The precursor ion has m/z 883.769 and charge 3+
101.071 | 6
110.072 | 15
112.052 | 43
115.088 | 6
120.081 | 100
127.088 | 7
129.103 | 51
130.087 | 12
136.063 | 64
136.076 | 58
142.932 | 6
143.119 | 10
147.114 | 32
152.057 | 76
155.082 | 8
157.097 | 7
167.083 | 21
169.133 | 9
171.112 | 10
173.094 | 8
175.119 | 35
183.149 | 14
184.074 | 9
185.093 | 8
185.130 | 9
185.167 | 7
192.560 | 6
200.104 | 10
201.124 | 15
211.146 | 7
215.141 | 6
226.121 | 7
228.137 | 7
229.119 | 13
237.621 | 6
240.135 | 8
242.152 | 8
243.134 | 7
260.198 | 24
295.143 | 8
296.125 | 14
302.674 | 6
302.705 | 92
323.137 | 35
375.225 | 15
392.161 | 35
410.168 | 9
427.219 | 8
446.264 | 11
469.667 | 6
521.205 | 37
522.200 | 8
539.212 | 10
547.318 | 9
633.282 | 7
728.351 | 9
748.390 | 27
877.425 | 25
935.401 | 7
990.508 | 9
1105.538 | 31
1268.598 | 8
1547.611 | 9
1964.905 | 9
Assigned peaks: 136.076 -> imm Y; 129.103 -> y1-H2O+; 323.137 -> b3-NH3+; 147.114 -> y1+; 1105.538 -> y10+; 748.390 -> y7+; 877.425 -> y8+; 260.198 -> y2+; 375.225 -> y3+; 130.087 -> y1-NH3+; 446.264 -> y4+; 200.104 -> AGA internal; 539.212 -> b5-NH3+; 410.168 -> b4-NH3+; 990.508 -> y9+; 547.318 -> y5+; 1268.598 -> b13+; 427.219 -> PSEL internal; 242.152 -> AVA internal; 228.137 -> VAG internal; 101.071 -> a1+
Interpretation: QNPSELETAVAGALYDLESNTADLK
Est. probability: 90%
Other possibilities: none
Calculated monoisotopic mass: 2648.2817 Da; Share of listed intensity explained: 34%; Cleavages seen: 10 of 24; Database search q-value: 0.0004; Protein match: Small ribosomal subunit protein eS7 (crp-15, O43105); Position in protein: 17-41; Protein's organism: Neurospora crassa; Neutral mass: 2648.285 Da

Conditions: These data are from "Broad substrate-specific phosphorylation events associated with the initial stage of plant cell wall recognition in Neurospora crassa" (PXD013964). This sample is of Neurospora crassa origin. Sample conditions: strain: FGSC 2489; genotype: wild type; medium: Vogel's salts, pre-grown on 2% sucrose; treatment: glucomannodextrins; dose: 2 mM; time: 2 minute; extract: IMAC phosphopeptide enrichment. Digestion enzyme: trypsin. Instrument: Q Exactive.